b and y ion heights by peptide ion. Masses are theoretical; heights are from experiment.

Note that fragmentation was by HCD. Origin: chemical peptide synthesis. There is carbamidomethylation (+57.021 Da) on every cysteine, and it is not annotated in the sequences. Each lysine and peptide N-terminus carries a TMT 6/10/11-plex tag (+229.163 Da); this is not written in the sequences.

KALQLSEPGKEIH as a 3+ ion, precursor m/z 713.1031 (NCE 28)
156.077 = 999 <y1>
614.887 = 899 <b7++>
455.271 = 829 <y6++>
909.536 = 549 <y6>
450.308 = 519 <b4++>
991.616 = 480 <b12++>
506.850 = 390 <b5++>
550.366 = 380 <b6++>
1228.767 = 240 <b7>
935.074 = 200 <b11++>
269.161 = 190 <y2>
386.278 = 170 <b3++>
755.461 = 110 <y4>
663.413 = 90 <b8++>
1125.610 = 80 <y8>
329.736 = 60 <b2++>
899.608 = 60 <b4>
378.234 = 50 <y4++>
519.793 = 50 <y7++>
587.428 = 50 <b1>
1038.578 = 50 <y7>
294.218 = 40 <b1++>
563.309 = 40 <y8++>
771.549 = 40 <b3>
812.483 = 40 <y5>
870.553 = 40 <b10++>
1099.724 = 40 <b6>
1238.694 = 40 <y9>
658.465 = 30 <b2>
683.880 = 30 <y10++>
398.203 = 20 <y3>

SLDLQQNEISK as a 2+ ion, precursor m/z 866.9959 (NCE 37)
545.313 = 999 <b3>
463.308 = 410 <y2>
317.202 = 300 <b1>
376.276 = 240 <y1>
658.397 = 220 <b4>
786.456 = 220 <b5>
576.392 = 200 <y3>
430.286 = 150 <b2>
819.477 = 130 <y5>
1157.600 = 130 <b8>
914.514 = 100 <b6>
705.434 = 90 <y4>
947.536 = 90 <y6>
1188.679 = 90 <y8>
1028.557 = 80 <b7>
1075.594 = 60 <y7>
1270.684 = 50 <b9>
1303.706 = 30 <y9>
1357.716 = 20 <b10>
1416.790 = 20 <y10>

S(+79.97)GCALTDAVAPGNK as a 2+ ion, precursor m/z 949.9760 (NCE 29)
644.393 = 999 <y4>
376.276 = 490 <y1>
715.430 = 420 <y5>
885.536 = 390 <y7>
1014.417 = 190 <b7>
397.169 = 150 <b1>
1101.610 = 150 <y9>
1255.559 = 130 <b10>
1184.522 = 100 <b9>
798.342 = 90 <b5>
1000.562 = 90 <y8>
685.258 = 80 <b4>
614.221 = 70 <b3>
814.498 = 70 <y6>
1085.454 = 60 <b8>
1502.783 = 60 <y13>
490.319 = 50 <y2>

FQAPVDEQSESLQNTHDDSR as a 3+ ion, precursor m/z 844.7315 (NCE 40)
576.334 = 999 <b3>
262.151 = 729 <y2>
505.297 = 689 <b2>
887.482 = 360 <b6>
377.239 = 240 <b1>
772.456 = 230 <b5>
377.178 = 190 <y3>
175.119 = 160 <y1>
1016.525 = 140 <b7>
492.205 = 110 <y4>
844.354 = 110 <y7>
629.264 = 80 <y5>
673.387 = 80 <b4>
730.311 = 80 <y6>
1172.529 = 80 <y10>
972.413 = 60 <y8>
1085.497 = 50 <y9>
1144.584 = 40 <b8>
1388.604 = 40 <y12>
315.136 = 20 <y5++>
1301.572 = 20 <y11>
1447.690 = 10 <b11>

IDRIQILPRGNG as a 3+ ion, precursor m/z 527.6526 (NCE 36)
541.350 = 999 <b7++>
500.258 = 714 <y5>
562.338 = 606 <y10++>
613.342 = 571 <y6>
726.426 = 500 <y7>
458.281 = 464 <b2>
307.695 = 392 <b3++>
484.808 = 392 <b6++>
343.254 = 321 <b1>
854.484 = 321 <y8>
967.568 = 285 <y9>
428.266 = 214 <b5++>
619.852 = 214 <y11++>
696.438 = 178 <b10++>
968.609 = 143 <b6>
190.082 = 71 <y2>

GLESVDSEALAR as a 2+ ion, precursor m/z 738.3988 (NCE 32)
646.352 = 999 <y6>
830.446 = 879 <b6>
175.119 = 549 <y1>
1117.557 = 519 <b9>
430.277 = 500 <y4>
1046.520 = 320 <b8>
529.318 = 310 <b3>
947.479 = 290 <y9>
1301.679 = 210 <b11>
400.276 = 190 <b2>
917.478 = 170 <b7>
1230.641 = 160 <b10>
559.320 = 140 <y5>
1076.522 = 140 <y10>
715.419 = 120 <b5>
287.192 = 110 <b1>
616.350 = 110 <b4>
761.379 = 90 <y7>
246.156 = 60 <y2>